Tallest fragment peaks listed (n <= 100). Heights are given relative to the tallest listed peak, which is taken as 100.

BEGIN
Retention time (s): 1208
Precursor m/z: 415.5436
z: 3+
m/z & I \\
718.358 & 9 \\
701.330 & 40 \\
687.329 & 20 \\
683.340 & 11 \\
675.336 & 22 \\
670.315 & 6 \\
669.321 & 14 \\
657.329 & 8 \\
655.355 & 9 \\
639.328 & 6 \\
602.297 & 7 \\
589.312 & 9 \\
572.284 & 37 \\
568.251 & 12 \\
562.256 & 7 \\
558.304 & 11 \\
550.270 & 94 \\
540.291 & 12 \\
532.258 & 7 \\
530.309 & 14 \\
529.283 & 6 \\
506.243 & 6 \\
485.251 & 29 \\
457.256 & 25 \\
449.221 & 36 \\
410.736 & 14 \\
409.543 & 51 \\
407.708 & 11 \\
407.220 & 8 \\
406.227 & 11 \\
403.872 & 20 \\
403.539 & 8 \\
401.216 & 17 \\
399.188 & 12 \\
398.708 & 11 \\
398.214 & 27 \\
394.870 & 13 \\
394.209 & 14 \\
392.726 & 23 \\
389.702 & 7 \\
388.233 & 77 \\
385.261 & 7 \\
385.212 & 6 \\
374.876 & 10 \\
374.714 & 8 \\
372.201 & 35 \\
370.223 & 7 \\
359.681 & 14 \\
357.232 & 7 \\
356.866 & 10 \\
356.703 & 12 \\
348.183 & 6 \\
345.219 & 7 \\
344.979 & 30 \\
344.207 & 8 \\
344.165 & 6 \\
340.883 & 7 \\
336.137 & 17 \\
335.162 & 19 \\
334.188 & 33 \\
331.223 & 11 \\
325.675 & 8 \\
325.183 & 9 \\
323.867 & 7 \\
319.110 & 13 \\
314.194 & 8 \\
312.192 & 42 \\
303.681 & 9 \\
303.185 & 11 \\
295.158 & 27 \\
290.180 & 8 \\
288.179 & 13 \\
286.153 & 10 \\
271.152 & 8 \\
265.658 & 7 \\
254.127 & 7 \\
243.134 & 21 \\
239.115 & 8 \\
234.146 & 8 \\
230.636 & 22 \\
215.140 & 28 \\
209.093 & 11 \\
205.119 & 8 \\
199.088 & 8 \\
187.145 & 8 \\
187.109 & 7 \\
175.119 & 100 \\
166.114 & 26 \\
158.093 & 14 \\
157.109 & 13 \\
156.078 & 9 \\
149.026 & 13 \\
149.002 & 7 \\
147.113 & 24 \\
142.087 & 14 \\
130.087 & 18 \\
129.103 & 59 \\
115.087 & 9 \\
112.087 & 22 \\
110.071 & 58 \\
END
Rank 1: RNK[Carboxymethyl]THTLC[Carboxymethyl]R
Assignment confidence: medium
Next best: none
Precursor neutral mass: 1243.609 Da
Peak assignments:
110.071	imm(H)
112.087	imm(R-NH3)
157.109	y1-H2O
158.093	y1-NH3
175.119	y1
254.127	b2-NH3
271.152	b2
319.110	y2-NH3
335.162	y5-H2O 2+
336.137	y2
344.165	y5 2+
348.183	b5 2+
389.702	b6-H2O 2+
398.708	b6 2+
409.543	precursor-H2O 3+
449.221	y3
457.256	b3
530.309	a4
532.258	y4-H2O
540.291	b4-H2O
550.270	y4
558.304	b4
669.321	y5-H2O
687.329	y5

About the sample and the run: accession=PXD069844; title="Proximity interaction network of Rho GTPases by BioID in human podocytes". Sample from Homo sapiens. Digestion of the proteins employed trypsin. MS used: Orbitrap Fusion.